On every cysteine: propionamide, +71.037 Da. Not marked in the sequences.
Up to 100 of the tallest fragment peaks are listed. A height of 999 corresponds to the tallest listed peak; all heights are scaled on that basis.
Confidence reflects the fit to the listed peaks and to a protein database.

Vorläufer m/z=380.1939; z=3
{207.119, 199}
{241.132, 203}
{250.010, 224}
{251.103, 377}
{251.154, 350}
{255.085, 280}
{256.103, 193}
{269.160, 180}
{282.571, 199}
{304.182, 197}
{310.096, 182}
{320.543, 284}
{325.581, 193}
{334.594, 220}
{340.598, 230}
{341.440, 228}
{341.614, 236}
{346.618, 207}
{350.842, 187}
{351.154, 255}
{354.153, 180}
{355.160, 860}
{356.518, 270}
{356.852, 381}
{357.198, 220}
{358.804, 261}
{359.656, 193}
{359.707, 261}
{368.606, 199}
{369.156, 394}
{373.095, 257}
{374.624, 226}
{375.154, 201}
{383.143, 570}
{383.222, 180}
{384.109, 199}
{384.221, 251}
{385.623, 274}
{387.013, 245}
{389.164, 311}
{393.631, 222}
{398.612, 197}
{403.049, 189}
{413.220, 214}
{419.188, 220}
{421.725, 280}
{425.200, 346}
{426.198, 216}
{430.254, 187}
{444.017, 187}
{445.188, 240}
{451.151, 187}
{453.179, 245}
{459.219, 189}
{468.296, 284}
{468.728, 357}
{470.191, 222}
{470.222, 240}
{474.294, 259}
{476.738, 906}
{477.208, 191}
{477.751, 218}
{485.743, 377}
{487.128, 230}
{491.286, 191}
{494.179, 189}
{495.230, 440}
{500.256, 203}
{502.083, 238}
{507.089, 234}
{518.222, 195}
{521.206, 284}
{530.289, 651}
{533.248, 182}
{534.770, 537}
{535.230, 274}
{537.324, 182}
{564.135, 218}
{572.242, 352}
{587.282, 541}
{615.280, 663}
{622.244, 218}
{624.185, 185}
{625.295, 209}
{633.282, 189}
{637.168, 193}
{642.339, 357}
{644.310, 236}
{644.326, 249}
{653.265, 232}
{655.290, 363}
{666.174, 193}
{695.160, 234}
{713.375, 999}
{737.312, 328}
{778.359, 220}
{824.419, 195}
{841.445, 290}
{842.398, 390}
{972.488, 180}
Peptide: APEQACHLAK, uncertain
Matched peaks: 356.518 is y9+++; 357.198 is y6++; 426.198 is b4; 468.296 is y4; 476.738 is y8-H2O++; 485.743 is y8++; 642.339 is y5; 653.265 is b6-H2O; 713.375 is y6; 824.419 is y7-NH3; 841.445 is y7

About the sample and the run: This one is from Homo sapiens. Conditions of this sample: material: cerebral cortex; clinical group: Alzheimer disease; extract: sarkosyl-insoluble fraction. The proteins underwent trypsin digestion. Measured on timsTOF Pro.